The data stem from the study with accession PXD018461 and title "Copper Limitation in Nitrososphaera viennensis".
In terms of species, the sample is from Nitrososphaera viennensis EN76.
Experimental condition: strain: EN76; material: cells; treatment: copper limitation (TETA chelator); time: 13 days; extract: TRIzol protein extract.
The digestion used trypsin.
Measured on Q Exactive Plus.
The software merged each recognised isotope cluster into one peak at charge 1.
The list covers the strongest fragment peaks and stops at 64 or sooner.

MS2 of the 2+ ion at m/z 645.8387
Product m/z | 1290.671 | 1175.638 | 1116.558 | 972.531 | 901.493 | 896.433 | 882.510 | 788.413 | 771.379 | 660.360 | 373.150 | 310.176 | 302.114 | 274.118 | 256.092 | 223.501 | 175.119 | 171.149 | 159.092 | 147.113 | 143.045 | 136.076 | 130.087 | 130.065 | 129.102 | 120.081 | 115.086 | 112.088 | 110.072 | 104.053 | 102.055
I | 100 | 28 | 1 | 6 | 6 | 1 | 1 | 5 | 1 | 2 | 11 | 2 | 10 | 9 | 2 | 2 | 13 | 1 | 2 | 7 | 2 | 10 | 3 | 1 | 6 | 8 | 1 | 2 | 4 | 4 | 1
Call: DWALQQAFRR [high, 90%]
Molecular formula: C58H87N19O15; Calculated mass: 1289.6629 Da; Mass error: -0.0 ppm; Cleavages seen: 4 of 9; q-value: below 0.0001; Source protein: Acetylornithine aminotransferase (argD2, A0A060HFM6); Position in protein: 366-375; Order not shown by the fragments: L4-R9
Annotation: y1 +R = 175.119; y9 = 1175.638; b2 +DW = 302.114; b3 +A = 373.150; b9 = 1116.558; y5-NH3 = 660.360; y6-NH3 = 788.413; y7-NH3 = 901.493; y8-NH3 = 972.531; a2 = 274.118; parent = 1290.671; immonium R-NH3 = 112.088; immonium F = 120.081; immonium W = 159.092